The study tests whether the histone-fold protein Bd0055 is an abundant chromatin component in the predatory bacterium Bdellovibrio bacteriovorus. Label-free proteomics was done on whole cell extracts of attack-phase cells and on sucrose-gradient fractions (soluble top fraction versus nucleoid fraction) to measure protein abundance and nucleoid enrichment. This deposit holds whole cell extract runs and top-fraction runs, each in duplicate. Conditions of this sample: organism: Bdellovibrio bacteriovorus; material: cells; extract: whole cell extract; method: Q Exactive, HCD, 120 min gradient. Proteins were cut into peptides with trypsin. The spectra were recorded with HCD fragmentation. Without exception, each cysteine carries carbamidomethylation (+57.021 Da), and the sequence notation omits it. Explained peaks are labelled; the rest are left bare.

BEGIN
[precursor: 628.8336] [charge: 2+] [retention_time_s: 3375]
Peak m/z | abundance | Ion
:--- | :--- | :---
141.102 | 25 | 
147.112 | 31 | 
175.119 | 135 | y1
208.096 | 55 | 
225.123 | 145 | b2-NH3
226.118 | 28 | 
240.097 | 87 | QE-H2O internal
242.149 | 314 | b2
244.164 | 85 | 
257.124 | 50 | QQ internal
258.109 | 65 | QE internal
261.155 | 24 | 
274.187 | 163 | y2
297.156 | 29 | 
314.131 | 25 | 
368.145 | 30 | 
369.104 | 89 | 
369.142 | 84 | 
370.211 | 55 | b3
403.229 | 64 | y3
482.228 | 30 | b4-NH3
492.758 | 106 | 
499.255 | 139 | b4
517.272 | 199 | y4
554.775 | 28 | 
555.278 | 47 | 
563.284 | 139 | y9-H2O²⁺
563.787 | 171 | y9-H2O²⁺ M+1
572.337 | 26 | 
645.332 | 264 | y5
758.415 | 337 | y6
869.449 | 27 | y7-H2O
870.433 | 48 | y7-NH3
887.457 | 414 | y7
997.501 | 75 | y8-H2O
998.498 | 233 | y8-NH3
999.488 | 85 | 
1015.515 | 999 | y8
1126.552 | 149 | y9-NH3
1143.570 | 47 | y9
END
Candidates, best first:
* IQQELQNEVR - near certain
Mods: none; Molecular formula: C52H89N17O19; Monoisotopic mass: 1255.6521 Da; Mass error: +0.5 ppm; Bond coverage: 9 of 9